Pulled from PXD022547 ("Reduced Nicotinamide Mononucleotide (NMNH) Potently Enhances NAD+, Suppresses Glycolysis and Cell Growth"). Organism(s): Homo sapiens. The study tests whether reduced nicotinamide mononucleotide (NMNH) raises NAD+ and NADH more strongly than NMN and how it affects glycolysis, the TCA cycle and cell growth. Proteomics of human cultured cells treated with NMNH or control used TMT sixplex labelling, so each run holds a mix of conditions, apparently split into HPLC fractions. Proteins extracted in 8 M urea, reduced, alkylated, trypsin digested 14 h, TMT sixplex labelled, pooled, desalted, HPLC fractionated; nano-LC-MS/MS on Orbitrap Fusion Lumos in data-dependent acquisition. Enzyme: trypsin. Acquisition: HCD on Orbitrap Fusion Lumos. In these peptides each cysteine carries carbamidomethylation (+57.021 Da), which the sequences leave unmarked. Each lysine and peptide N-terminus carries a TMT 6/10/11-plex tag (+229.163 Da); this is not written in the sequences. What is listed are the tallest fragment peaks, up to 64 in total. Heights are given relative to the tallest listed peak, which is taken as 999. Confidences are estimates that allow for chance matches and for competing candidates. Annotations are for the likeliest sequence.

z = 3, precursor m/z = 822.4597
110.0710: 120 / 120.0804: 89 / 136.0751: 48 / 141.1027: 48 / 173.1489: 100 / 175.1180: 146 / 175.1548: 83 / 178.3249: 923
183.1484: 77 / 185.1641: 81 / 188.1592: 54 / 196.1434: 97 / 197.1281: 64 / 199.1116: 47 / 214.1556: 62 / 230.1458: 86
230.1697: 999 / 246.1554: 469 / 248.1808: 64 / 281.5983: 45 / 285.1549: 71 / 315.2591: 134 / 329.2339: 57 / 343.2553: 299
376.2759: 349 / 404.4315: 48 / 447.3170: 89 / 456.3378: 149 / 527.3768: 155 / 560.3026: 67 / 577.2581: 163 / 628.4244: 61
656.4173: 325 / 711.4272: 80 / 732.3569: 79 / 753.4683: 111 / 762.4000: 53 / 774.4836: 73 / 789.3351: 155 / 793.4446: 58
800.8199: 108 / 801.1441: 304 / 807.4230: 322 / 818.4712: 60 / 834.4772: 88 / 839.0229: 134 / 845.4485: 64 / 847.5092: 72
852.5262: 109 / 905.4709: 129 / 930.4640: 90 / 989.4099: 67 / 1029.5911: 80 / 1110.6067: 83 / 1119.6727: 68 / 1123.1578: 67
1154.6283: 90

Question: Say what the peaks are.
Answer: 175.1180 [y1] | 230.1697 [intact tag] | 246.1554 [y2] | 315.2591 [a1] | 343.2553 [b1] | 456.3378 [b2] | 527.3768 [b3] | 577.2581 [y5] | 628.4244 [a4] | 656.4173 [b4] | 753.4683 [b5] | 789.3351 [y7] | 807.4230 [y13²⁺] | 839.0229 [b12²⁺] | 852.5262 [b6] | 905.4709 [y15²⁺] | 989.4099 [y9] | 1110.6067 [b17²⁺]

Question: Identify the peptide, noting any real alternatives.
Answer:
  LLAEPVPGIKAEPDESN[Deamidated]AR	99%

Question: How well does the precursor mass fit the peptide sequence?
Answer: Expected m/z 822.4599; deviation -0.3 ppm.

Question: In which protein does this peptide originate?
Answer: Ubiquitin-conjugating enzyme E2 N (UBE2N, P61088), residues 15 to 33; number of other genes with the same peptide: 1.

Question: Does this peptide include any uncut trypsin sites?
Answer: Yes: after K10 (1 in all).